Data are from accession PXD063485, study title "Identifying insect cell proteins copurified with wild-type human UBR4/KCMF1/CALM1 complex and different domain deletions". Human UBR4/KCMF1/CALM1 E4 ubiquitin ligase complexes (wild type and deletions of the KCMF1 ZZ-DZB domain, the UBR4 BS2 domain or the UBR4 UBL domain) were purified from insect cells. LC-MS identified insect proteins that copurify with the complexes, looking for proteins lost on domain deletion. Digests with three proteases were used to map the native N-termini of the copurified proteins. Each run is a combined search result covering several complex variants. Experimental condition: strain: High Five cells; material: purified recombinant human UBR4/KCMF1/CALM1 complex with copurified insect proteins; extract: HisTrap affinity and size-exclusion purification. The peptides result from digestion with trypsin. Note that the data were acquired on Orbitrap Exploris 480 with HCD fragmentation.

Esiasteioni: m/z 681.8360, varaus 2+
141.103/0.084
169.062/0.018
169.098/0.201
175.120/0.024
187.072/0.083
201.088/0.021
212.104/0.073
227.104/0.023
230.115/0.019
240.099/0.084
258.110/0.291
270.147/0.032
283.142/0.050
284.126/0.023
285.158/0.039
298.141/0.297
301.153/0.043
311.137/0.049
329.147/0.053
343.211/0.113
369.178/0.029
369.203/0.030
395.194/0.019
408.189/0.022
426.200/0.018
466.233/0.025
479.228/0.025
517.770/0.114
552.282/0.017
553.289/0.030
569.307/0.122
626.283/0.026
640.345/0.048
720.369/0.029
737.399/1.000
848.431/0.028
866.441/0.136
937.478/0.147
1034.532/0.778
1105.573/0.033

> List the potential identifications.
EGAAPAEPAPEPAR
How sure: 0.99

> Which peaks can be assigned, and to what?
- 175.120: y1+
- 343.211: y3+
- 569.307: y5+
- 640.345: y6+
- 737.399: y7+
- 369.203: y7++
- 866.441: y8+
- 937.478: y9+
- 1034.532: y10+
- 517.770: y10++
- 1105.573: y11+
- 553.289: y11++
- 187.072: b2+
- 258.110: b3+
- 329.147: b4+
- 426.200: b5+
- 626.283: b7+
- 552.282: y5-NH3+
- 720.369: y7-NH3+
- 848.431: y8-H2O+
- 169.062: b2-H2O+
- 240.099: b3-H2O+
- 311.137: b4-H2O+
- 408.189: b5-H2O+
- 479.228: b6-H2O+
- 230.115: a3+
- 301.153: a4+
- 141.103: int AP-CO
- 169.098: int AP
- 201.088: int AE
- 227.104: int EP
- 298.141: int PAE
- 369.178: int APAE
- 395.194: int PAEP
- 466.233: int PAEPA

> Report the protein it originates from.
Coatomer subunit alpha (LOC113495443, A0A7E5VNQ1), residues 404 to 417.

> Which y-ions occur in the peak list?
y1, y3, y5, y6, y7, y8, y9, y10 and y11.